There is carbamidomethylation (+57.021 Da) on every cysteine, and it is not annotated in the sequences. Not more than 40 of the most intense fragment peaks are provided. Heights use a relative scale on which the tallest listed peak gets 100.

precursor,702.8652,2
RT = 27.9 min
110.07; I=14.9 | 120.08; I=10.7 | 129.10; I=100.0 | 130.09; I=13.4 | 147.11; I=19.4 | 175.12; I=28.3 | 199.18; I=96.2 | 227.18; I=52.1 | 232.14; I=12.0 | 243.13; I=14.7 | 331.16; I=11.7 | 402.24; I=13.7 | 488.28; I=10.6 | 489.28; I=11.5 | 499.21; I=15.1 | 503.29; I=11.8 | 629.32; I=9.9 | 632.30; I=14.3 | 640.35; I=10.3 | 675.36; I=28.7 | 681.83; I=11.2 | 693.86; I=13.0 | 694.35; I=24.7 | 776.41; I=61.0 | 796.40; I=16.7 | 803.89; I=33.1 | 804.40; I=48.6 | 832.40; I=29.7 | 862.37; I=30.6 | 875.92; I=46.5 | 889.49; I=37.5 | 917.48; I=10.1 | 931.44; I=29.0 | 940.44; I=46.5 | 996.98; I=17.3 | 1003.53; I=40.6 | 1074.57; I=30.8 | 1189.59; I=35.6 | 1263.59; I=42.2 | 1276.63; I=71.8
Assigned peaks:
ion	m/z
y1 +R	175.12
y4 +NSL	489.28
y5 +W	675.36
y6 +T	776.41
y7 +L	889.49
y8 +N	1003.53
y9 +A	1074.57
y10 +D	1189.59
y11 +S	1276.63
b3 +KSD	331.16
b6 +ANL	629.32
b5-NH3	499.21
prec-H2O(2+)	693.86
prec-NH3(2+)	694.35
Peptide: KSDANLTWNSLR (0.99)
Molecular formula: C60H97N19O20
Calculated monoisotopic mass: 1403.7157 Da
Precursor error: +0.1 ppm
Share of listed intensity explained: 36%
Bond coverage: 9 of 11
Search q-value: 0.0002

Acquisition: Proteins were digested with trypsin. Source instrument: Q Exactive HF-X.